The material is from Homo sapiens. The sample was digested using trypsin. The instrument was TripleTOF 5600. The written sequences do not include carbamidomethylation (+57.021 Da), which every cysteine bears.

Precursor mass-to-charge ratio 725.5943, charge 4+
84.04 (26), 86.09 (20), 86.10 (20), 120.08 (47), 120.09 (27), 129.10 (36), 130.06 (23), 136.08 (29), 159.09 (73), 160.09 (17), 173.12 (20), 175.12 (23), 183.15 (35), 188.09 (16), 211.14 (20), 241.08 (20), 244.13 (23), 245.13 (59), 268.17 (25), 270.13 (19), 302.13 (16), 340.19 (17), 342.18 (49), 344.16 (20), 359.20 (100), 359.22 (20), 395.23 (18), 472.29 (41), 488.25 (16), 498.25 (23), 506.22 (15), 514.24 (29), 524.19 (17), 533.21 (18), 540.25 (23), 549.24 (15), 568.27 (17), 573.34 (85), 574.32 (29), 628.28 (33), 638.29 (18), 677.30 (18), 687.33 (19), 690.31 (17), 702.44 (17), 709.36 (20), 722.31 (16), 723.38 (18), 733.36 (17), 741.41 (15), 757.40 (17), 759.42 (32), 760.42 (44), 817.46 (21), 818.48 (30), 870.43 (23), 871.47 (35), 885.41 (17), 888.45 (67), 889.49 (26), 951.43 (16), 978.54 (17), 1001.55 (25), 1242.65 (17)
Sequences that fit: {"FGEENIEVYHSYFWPLEWTIPSR": "highly likely"}
PTMs: none
Formula: C139H187N31O38
Calculated mass: 2898.3653 Da
Precursor mass error: -5.9 ppm
Matched intensity: 33%
Bonds covered: 8 of 22
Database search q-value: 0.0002
Protein: Thioredoxin reductase 1, cytoplasmic (TXNRD1, Q16881)
Residues: 544-566
Measured neutral mass: 2898.348 Da
Interpreted peaks: 175.12: y_1, 359.20: y_3, 472.29: y_4, 573.34: y_5, 759.42: y_6, 888.45: y_7, 1001.55: y_8, 690.31: b_6, 245.13: y_2-NH3, 342.18: y_3-NH3, 741.41: y_6-H2O, 870.43: y_7-H2O, 340.19: internal PLE, 136.08: imm Y